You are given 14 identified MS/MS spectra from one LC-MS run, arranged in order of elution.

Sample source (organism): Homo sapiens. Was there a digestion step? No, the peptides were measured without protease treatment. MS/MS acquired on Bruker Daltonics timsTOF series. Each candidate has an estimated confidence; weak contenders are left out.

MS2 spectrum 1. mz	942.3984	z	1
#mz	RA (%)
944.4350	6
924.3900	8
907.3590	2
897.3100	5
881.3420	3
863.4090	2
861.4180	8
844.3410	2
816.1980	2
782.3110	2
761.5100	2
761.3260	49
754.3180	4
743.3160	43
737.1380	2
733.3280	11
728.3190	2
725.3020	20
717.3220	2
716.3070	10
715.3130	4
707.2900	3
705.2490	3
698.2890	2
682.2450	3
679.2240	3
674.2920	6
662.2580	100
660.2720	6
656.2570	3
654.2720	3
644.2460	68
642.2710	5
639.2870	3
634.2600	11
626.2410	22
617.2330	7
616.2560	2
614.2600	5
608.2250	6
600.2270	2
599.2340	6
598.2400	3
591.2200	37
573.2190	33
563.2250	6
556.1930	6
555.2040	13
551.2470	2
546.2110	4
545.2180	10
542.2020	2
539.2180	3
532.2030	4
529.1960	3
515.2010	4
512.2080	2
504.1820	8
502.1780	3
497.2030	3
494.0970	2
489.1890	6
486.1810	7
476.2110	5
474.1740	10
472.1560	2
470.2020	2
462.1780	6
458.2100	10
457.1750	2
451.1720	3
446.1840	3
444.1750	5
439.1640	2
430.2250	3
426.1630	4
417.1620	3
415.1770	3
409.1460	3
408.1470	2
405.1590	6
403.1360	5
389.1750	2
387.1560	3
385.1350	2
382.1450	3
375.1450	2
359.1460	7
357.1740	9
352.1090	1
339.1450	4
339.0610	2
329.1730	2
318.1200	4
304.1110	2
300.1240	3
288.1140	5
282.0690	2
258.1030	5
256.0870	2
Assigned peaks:
662.2580,b7
644.2460,b7-H2O
761.3260,b8
743.3160,b8-H2O
591.2200,b6
634.2600,a7
733.3280,a8
357.1740,int GEAV
924.3900,prec-H2O
563.2250,a6
405.1590,b4
462.1780,b5
288.1140,int TGE
403.1360,int DTGE
258.1030,int GEA
754.3180,y7
639.2870,y6
375.1450,int TDTG
304.1110,b3
Candidate sequences:
1. STDTGEAVY (99%)
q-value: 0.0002

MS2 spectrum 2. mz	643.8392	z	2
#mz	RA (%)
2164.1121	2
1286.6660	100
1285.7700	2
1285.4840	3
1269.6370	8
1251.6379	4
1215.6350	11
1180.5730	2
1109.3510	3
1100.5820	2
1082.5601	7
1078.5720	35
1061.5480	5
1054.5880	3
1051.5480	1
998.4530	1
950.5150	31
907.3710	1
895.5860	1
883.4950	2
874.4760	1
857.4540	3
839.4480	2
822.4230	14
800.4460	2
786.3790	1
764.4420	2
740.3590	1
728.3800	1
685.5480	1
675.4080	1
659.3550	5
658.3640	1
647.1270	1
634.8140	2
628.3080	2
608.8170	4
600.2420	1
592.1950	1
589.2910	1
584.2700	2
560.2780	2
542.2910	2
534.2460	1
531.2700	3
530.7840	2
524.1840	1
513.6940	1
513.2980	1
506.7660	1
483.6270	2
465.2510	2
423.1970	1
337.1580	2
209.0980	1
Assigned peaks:
1286.6660,prec
1078.5720,y8
950.5150,y7
822.4230,y6
1215.6350,y9
1082.5601,b9
1061.5480,y8-NH3
659.3550,y5
1054.5880,a9
531.2700,y8-NH3++
634.8140,prec-H2O++
560.2780,y4
883.4950,b7
465.2510,b4
337.1580,b3
628.3080,b5
209.0980,b2
Candidate sequences:
1. AHQKYVRQAW (99%)
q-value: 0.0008

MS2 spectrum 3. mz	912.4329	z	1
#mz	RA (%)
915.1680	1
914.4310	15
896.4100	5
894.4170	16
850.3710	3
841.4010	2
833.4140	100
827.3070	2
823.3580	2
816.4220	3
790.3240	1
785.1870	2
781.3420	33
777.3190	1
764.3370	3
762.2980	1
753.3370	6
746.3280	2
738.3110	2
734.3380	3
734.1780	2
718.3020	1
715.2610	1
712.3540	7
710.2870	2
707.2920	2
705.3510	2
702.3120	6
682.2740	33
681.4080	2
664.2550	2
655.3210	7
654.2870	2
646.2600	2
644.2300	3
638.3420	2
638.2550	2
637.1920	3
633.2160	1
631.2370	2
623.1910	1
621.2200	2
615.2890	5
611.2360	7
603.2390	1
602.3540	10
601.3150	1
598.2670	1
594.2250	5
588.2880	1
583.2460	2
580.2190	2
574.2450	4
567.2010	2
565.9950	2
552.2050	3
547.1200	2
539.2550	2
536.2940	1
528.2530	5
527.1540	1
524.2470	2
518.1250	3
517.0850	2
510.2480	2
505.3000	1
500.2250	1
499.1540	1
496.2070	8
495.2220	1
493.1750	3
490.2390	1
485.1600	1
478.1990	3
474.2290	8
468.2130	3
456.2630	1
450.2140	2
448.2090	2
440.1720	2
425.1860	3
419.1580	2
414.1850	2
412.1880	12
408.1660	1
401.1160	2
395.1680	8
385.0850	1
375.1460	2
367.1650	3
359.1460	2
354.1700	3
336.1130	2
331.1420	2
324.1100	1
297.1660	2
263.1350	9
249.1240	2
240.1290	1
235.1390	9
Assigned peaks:
781.3420,b8
682.2740,b7
894.4170,prec-H2O
395.1680,b4
496.2070,b5
655.3210,y6
611.2360,b6
712.3540,y7
753.3370,a8
468.2130,a5
478.1990,b5-H2O
367.1650,a4
664.2550,b7-H2O
654.2870,a7
841.4010,y8
583.2460,a6
Candidate sequences:
1. AEGHTDAVL (99%)
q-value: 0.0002

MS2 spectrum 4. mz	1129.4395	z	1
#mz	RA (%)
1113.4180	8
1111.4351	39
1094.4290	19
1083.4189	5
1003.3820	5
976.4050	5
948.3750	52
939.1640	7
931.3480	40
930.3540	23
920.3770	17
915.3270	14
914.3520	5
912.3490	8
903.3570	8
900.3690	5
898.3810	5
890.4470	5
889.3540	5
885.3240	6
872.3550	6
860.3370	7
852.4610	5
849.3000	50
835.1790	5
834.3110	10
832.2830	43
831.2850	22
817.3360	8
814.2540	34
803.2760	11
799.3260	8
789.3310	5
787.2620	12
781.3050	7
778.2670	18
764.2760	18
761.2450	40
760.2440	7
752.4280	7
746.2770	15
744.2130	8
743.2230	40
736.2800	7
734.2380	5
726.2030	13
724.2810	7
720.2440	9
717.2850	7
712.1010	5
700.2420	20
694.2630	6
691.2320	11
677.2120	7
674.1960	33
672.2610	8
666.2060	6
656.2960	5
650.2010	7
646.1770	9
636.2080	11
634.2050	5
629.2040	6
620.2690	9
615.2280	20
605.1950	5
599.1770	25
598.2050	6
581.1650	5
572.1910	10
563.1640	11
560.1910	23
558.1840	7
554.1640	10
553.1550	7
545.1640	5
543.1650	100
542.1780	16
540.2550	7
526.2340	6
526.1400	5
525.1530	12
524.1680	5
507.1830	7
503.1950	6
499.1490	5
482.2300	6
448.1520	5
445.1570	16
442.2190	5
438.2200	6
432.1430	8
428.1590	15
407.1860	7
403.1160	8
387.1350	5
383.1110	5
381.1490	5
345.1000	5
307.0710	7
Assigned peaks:
543.1650,b5-NH3
948.3750,b9
849.3000,b8
761.2450,b7-NH3
931.3480,b9-NH3
1111.4351,prec-H2O
560.1910,b5
930.3540,b9-H2O
831.2850,b8-H2O
778.2670,b7
920.3770,a9
542.1780,b5-H2O
691.2320,b6
799.3260,y7
914.3520,y8
345.1000,int DND
448.1520,int NDMS
Candidate sequences:
1. QSDNDMSAVY (99%)
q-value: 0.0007

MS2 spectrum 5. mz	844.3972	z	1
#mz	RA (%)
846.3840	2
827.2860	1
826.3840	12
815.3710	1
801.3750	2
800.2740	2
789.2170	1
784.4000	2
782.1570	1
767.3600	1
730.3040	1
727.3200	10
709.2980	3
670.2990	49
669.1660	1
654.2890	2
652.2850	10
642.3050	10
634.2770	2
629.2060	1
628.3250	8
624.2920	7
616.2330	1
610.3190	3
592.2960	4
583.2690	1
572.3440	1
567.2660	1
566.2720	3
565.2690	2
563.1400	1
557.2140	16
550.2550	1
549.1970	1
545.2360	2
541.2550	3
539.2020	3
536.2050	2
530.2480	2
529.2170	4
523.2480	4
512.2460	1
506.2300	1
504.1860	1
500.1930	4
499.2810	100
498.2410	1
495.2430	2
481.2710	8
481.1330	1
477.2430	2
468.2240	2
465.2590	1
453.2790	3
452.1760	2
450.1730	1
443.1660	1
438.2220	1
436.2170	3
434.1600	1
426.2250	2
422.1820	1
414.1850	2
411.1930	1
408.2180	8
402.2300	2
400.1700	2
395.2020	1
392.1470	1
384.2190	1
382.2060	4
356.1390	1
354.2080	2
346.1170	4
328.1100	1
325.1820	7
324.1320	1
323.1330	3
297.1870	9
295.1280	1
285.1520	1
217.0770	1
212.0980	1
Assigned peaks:
499.2810,y6
670.2990,b7
557.2140,b6
826.3840,prec-H2O
652.2850,b7-H2O
642.3050,a7
727.3200,b8
628.3250,y7
325.1820,int PGGI
382.2060,int PGGIG
500.1930,b5
529.2170,a6
346.1170,b3
610.3190,y7-H2O
539.2020,b6-H2O
709.2980,b8-H2O
402.2300,y5
356.1390,int EEP
443.1660,b4
217.0770,b2
285.1520,int GGIG
212.0980,int PGG
Candidate sequences:
1. SEEPGGIGV (99%)
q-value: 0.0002

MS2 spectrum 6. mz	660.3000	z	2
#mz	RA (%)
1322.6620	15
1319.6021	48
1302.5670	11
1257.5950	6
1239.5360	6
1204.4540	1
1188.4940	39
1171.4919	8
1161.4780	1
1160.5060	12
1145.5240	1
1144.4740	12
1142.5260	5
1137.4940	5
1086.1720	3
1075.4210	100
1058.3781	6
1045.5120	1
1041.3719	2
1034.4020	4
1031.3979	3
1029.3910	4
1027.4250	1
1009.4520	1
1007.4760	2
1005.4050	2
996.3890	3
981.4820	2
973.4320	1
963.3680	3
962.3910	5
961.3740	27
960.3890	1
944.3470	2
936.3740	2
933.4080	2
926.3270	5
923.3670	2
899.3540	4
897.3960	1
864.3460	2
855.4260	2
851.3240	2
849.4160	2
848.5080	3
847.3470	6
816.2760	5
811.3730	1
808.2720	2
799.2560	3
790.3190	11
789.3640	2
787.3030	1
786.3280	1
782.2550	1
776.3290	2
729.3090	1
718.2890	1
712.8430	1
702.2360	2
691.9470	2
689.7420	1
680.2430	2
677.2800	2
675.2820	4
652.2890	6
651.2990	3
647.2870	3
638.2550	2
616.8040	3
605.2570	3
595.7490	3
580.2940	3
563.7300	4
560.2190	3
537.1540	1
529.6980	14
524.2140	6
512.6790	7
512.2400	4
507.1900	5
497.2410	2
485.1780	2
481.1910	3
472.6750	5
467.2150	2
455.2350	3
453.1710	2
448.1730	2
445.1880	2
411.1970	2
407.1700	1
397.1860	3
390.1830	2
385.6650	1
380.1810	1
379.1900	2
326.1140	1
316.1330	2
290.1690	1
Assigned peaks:
1075.4210,b9
1319.6021,prec
1188.4940,b10
961.3740,b8
529.6980,b9-NH3++
1160.5060,a10
790.3190,b6
1171.4919,b10-NH3
1058.3781,b9-NH3
847.3470,b7
962.3910,b8 isotope
472.6750,b8-NH3++
512.2400,b4
675.2820,b5
397.1860,b3
481.1910,b8++
651.2990,prec-H2O++
647.2870,a5
379.1900,b3-H2O
944.3470,b8-NH3
380.1810,b3-NH3
Candidate sequences:
1. KMHDYDGNNLL (99%)
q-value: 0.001

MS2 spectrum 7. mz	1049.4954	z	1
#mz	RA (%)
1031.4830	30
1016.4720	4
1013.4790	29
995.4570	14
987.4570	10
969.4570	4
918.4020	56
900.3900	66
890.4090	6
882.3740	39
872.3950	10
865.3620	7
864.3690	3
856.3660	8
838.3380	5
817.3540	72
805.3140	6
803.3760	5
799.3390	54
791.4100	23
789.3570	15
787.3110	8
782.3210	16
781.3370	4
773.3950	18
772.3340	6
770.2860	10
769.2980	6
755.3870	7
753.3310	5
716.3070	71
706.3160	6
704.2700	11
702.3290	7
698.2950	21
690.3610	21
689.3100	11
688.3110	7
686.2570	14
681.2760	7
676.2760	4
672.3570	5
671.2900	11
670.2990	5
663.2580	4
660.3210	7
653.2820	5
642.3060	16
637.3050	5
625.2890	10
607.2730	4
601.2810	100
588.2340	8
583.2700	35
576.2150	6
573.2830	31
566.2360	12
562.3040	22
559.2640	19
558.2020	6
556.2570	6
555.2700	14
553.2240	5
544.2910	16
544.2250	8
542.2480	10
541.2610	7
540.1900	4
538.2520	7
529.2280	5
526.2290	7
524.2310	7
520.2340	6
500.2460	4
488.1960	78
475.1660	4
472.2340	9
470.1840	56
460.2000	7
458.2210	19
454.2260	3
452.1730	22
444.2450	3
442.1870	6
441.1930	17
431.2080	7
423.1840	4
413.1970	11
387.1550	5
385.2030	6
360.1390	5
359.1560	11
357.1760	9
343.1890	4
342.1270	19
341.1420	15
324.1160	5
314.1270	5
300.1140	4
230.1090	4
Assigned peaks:
601.2810,b5
488.1960,b4
817.3540,b7
716.3070,b6
900.3900,b8-H2O
918.4020,b8
470.1840,b4-H2O
799.3390,b7-H2O
583.2700,b5-H2O
573.2830,a5
1031.4830,prec-H2O
791.4100,y7
562.3040,y5
690.3610,y6
698.2950,b6-H2O
458.2210,int TQID
773.3950,y7-H2O
544.2910,y5-H2O
789.3570,a7
341.1420,int ETQ-H2O
359.1560,int ETQ
472.2340,int ETQI
357.1760,int QID
688.3110,a6
460.2000,a4
431.2080,y4-H2O
890.4090,a8
672.3570,y6-H2O
360.1390,b3
230.1090,int TQ
Candidate sequences:
1. EETQIDTTL (99%)
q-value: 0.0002

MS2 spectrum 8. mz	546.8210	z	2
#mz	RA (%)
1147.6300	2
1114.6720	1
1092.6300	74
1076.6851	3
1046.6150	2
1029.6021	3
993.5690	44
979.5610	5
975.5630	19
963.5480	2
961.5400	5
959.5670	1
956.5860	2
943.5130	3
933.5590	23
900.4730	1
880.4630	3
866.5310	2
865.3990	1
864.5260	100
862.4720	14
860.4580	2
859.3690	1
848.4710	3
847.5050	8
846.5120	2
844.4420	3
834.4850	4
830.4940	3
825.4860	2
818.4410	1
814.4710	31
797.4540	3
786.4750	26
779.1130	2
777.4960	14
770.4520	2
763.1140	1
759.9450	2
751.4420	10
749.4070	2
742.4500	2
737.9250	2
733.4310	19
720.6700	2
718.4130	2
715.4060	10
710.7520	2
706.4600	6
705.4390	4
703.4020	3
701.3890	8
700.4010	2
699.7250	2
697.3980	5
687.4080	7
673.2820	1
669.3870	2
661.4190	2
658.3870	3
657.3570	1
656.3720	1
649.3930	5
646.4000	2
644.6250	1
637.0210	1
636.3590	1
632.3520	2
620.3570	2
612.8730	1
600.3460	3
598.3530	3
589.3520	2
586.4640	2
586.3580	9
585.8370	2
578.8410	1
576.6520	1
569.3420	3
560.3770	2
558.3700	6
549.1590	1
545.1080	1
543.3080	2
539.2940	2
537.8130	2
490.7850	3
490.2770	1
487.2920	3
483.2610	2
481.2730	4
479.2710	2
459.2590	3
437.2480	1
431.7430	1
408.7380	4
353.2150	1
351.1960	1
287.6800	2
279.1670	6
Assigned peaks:
864.5260,y7
1092.6300,prec
993.5690,y8
814.4710,b7
786.4750,a7
975.5630,y8-H2O
777.4960,y6
847.5050,y7-NH3
701.3890,b6
279.1670,y2
961.5400,b8
649.3930,y5
481.2730,b8++
943.5130,b8-H2O
600.3460,b5
797.4540,b7-NH3
846.5120,y7-H2O
537.8130,prec-H2O++
351.1960,b6++
Candidate sequences:
1. VESKRTIFL (99%)
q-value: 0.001

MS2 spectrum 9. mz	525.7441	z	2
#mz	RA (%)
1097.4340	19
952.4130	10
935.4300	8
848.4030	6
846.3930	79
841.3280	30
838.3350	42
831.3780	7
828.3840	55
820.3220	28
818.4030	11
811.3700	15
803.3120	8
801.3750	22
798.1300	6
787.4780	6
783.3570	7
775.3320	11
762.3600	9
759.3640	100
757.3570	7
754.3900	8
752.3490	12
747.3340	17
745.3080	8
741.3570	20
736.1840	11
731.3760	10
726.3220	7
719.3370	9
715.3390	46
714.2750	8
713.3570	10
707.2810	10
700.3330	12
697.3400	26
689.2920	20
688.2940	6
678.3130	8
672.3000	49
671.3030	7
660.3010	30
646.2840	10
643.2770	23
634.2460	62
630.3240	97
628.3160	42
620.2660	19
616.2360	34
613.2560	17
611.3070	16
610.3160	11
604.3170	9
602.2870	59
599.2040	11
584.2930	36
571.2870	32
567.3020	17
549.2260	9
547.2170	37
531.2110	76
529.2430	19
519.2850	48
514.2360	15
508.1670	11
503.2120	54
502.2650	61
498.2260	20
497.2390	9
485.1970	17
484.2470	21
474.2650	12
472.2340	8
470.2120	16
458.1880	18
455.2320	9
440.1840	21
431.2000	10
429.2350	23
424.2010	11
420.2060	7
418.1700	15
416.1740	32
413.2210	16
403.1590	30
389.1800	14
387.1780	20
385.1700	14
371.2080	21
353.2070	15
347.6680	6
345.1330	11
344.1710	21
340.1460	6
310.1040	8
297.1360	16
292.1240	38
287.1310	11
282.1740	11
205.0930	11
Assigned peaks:
759.3640,b7
630.3240,b6
846.3930,b8
531.2110,y4-H2O
502.2650,b5
828.3840,b8-H2O
838.3350,y7
292.1240,y2
416.1740,int SAQE
403.1590,y3-H2O
820.3220,y7-H2O
484.2470,b5-H2O
689.2920,y6-H2O
741.3570,b7-H2O
620.2660,y5
413.2210,b4-H2O
418.1700,int MSAQ
474.2650,a5
818.4030,a8
205.0930,y1
287.1310,int SAQ
345.1330,int QES
731.3760,a7
707.2810,y6
549.2260,y4
Candidate sequences:
1. VLMSAQESW (99%)
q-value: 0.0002

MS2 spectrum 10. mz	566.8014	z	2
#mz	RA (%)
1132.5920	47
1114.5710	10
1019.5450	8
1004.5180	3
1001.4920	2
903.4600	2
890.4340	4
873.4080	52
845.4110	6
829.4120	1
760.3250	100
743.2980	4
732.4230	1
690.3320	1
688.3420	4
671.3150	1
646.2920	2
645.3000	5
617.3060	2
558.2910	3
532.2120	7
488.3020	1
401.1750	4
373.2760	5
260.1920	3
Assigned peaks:
760.3250,b6
873.4080,b7
1132.5920,prec
532.2120,b4
845.4110,a7
645.3000,b5
373.2760,y3
743.2980,b6-NH3
401.1750,b3
260.1920,y2
558.2910,prec-NH3++
617.3060,a5
1001.4920,b8
488.3020,y4
732.4230,y6
Candidate sequences:
1. REDMIDIKL (99%)
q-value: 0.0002

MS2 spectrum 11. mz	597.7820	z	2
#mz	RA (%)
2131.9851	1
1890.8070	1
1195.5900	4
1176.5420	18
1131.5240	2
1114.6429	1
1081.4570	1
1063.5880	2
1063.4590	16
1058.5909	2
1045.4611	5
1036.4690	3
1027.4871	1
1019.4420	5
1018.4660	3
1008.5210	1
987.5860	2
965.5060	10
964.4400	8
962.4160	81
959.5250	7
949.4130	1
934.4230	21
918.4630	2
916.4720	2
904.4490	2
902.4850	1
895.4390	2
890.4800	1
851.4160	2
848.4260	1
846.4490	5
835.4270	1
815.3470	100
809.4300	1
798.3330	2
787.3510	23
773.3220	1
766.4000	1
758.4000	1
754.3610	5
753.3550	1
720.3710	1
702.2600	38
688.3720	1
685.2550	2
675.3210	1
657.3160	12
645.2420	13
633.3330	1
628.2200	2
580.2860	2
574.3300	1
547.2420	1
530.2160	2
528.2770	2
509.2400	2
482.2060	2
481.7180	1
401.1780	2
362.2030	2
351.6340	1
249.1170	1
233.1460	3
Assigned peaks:
815.3470,b7
962.4160,b8
702.2600,b6
787.3510,a7
934.4230,a8
1063.4590,b9
645.2420,b5
1045.4611,b9-H2O
233.1460,y2
530.2160,b4
362.2030,y3-H2O
628.2200,b5-NH3
798.3330,b7-NH3
401.1780,b3
481.7180,b8++
249.1170,int FT
351.6340,b6++
Candidate sequences:
1. REDEDGLFTL (99%)
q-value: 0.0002

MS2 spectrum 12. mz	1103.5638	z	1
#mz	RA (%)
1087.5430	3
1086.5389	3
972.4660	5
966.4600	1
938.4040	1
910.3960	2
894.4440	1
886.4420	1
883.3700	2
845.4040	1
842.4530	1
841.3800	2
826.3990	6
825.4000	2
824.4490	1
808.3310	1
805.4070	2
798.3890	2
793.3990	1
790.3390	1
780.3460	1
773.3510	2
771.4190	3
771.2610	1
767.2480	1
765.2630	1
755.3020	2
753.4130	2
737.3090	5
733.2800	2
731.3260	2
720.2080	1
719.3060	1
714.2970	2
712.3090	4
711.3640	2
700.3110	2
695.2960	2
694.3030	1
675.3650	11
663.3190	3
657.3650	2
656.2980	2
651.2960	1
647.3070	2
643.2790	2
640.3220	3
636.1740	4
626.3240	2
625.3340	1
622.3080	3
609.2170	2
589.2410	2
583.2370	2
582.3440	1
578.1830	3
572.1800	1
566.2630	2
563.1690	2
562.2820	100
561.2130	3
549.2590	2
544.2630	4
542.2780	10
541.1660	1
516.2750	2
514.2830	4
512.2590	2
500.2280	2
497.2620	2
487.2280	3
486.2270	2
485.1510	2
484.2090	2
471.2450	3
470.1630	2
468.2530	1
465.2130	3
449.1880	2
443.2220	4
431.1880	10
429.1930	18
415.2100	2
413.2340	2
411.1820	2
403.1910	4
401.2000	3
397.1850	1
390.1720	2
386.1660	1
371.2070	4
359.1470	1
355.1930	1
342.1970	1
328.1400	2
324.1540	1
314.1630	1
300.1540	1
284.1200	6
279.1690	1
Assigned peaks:
562.2820,y5
429.1930,b4
675.3650,y6
542.2780,b5
431.1880,int PGEF
284.1200,int PGE
972.4660,b9
514.2830,a5
544.2630,y5-H2O
1087.5430,prec-NH3 isotope
1086.5389,prec-NH3
401.2000,a4
471.2450,int EVEI
825.4000,b8
657.3650,y6-H2O
279.1690,y2
300.1540,b3
342.1970,int VEI
Candidate sequences:
1. AEVEIPGEFL (99%)
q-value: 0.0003

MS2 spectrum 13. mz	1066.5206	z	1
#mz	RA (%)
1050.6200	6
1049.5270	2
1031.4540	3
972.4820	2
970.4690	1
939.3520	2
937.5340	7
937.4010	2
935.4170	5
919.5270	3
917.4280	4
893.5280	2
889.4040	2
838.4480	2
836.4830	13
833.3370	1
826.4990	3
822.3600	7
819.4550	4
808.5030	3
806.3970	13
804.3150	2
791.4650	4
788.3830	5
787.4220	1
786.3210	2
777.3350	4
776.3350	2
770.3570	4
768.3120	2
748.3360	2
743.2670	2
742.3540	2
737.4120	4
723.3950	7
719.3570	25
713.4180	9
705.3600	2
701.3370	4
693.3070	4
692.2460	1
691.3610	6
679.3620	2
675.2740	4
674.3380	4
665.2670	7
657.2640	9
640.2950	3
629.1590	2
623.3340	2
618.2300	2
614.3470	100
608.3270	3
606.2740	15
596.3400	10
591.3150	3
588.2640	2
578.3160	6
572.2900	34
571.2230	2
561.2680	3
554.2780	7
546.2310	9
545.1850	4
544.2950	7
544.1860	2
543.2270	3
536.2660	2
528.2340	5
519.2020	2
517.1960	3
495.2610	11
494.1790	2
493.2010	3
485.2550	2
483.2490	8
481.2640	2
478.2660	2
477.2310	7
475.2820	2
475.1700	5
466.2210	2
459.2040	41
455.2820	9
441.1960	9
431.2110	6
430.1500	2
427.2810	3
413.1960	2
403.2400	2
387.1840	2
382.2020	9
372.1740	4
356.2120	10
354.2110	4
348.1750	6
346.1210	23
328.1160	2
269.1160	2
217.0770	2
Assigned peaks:
459.2040,b4
572.2900,b5
719.3570,b6
346.1210,b3
806.3970,b7
356.2120,int ELI
441.1960,b4-H2O
544.2950,a5
554.2780,b5-H2O
477.2310,y4-H2O
348.1750,y3
431.2110,a4
691.3610,a6
788.3830,b7-H2O
935.4170,b8
372.1740,int EEL
701.3370,b6-H2O
917.4280,b8-H2O
608.3270,y5
217.0770,b2
485.2550,int EELI
1049.5270,prec-NH3
Candidate sequences:
1. SEELIFSEL (99%)
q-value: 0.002

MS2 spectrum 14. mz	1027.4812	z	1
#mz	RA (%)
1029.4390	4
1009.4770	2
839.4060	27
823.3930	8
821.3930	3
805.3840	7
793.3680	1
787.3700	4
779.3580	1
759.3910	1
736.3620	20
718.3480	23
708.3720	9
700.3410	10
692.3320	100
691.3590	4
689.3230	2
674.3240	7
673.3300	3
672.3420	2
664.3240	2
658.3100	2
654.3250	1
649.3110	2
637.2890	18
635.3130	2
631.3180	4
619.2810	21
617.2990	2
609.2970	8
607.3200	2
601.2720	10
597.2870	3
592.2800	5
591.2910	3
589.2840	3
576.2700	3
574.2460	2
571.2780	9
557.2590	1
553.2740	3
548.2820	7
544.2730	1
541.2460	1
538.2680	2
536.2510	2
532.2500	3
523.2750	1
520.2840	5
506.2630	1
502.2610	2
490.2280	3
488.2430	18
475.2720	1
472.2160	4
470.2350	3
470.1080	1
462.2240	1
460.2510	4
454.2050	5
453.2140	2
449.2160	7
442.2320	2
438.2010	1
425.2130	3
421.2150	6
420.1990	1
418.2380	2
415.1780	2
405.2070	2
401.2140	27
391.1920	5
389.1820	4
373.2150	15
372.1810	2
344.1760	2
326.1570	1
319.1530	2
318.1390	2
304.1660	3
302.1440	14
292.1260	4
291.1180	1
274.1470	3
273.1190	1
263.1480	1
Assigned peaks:
692.3320,y6
401.2140,int PGFV
839.4060,y7
718.3480,b7-H2O
619.2810,b6-H2O
736.3620,b7
637.2890,b6
488.2430,int PGFVS
302.1440,int FPG
708.3720,a7
609.2970,a6
823.3930,b8
674.3240,y6-H2O
449.2160,int FPGF
805.3840,b8-H2O
391.1920,y3
472.2160,b5-H2O
292.1260,y2
490.2280,b5
304.1660,int GFV
821.3930,y7-H2O
1009.4770,prec-H2O
538.2680,y4
Candidate sequences:
1. STFPGFVSW (99%)
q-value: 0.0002